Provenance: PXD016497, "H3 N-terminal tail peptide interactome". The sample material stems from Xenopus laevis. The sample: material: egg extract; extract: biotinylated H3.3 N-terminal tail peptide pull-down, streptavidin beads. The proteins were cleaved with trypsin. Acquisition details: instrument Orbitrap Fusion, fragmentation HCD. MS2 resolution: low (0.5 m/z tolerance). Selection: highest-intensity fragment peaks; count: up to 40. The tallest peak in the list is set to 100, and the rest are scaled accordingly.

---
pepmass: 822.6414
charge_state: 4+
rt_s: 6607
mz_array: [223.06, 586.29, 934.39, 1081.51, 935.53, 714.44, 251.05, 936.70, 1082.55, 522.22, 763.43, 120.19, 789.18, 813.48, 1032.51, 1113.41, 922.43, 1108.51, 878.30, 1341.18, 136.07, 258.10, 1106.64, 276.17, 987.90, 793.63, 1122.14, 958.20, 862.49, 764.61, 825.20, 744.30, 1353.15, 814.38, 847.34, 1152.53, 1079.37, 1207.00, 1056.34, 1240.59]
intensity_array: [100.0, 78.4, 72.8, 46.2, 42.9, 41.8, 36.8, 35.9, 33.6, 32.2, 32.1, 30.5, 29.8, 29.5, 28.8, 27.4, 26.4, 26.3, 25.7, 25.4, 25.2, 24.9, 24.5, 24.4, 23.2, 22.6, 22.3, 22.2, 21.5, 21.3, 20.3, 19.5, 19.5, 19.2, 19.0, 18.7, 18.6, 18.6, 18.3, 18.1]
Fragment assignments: {"120.19": "immonium F", "136.07": "immonium Y", "223.06": "a2", "251.05": "b2", "258.10": "y2-H2O", "276.17": "y2", "522.22": "y4", "763.43": "y7", "825.20": "b13^2", "934.39": "y9", "935.53": "y9+i", "1081.51": "y10", "1082.55": "y10+i", "1152.53": "y11"}
Ranked matches:
#1 SYEELEENYTRAYSEALSAFGNGALFVEK	90%
Modifications: none
Precursor mass error: +1.8 ppm
Intensity explained: 44%
Neutral mass: 3286.536 Da
Order taken from the database: S1-Y2, E3-Y13, S14-S18, G21-N22, G23-L25, F26-V27, E28-K29